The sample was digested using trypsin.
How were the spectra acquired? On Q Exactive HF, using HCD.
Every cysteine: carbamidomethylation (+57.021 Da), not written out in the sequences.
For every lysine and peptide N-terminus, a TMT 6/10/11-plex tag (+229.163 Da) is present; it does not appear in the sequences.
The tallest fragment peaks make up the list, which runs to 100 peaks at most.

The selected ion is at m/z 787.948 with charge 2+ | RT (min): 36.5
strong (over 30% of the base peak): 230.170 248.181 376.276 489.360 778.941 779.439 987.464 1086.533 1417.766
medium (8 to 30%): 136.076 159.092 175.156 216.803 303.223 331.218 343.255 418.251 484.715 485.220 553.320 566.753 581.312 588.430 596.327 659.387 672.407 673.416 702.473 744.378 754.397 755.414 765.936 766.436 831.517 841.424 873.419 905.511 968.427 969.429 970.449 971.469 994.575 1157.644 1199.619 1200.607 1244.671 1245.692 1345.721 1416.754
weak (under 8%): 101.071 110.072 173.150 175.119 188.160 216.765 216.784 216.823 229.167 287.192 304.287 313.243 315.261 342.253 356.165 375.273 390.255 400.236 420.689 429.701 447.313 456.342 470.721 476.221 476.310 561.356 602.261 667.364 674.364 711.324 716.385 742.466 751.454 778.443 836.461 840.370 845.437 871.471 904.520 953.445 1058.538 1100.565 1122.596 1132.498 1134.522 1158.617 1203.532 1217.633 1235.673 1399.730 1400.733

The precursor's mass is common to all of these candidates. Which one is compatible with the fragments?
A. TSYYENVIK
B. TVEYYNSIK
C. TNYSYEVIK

A (TSYYENVIK).

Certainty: firm
Annotation:
376.276,y1
489.360,y2
588.430,y3
702.473,y4
831.517,y5
994.575,y6
1157.644,y7
1244.671,y8
331.218,b1
418.251,b2
581.312,b3
744.378,b4
873.419,b5
987.464,b6
1086.533,b7
1199.619,b8
400.236,b2-H2O
303.223,a1
390.255,a2
553.320,a3
716.385,a4
1058.538,a7
778.941,parent-H2O(2+)
779.439,parent-NH3(2+)
136.076,Imm-Y
230.170,cleaved tag